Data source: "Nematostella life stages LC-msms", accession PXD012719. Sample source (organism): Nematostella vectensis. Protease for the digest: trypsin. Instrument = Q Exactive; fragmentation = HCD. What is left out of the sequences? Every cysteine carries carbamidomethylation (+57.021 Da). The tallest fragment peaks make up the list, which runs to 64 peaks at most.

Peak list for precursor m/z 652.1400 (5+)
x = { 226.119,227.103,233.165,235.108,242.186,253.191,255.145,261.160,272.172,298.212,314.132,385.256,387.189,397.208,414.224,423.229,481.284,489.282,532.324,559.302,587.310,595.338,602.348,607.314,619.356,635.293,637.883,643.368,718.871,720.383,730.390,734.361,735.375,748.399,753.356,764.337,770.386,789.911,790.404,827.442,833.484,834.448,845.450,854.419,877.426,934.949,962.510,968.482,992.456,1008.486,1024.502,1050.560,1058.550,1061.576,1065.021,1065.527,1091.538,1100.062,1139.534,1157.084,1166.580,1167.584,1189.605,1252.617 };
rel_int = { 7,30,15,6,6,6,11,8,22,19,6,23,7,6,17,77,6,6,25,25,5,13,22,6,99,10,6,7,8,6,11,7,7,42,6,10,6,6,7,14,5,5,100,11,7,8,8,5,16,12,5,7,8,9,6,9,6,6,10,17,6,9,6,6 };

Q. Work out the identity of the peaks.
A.
y2: 272.172
y3: 385.256
y4: 532.324
y5: 619.356
y6: 748.399
y7: 845.450
y7^2+: 423.229
y10: 1189.605
y13^2+: 789.911
y16^2+: 968.482
b3: 298.212
b9: 1050.560
b13^2+: 718.871
b19^2+: 1100.062
b20^2+: 1157.084
y2-NH3: 255.145
y6-H2O: 730.390
y7-H2O: 827.442
y7-H2O^2+: 414.224
b19-NH3^2+: 1091.538
int(PE): 227.103
int(IF-CO): 233.165
int(FS): 235.108
int(IF): 261.160
int(PES): 314.132
int(TGLD): 387.189

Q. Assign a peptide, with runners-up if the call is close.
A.
#1 LAIFSDKFQTGLDLEFNKMNVPESFLPR - 0.99

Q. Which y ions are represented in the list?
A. y2, y3, y4, y5, y6, y7, y10, y13 and y16.

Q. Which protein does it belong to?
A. Vitellogenin (NEMVEDRAFT_v1g205229, A7S177), residues 717 to 744.

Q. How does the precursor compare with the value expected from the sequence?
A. The calculated value is m/z 652.1400, and the resulting error is -0.1 ppm.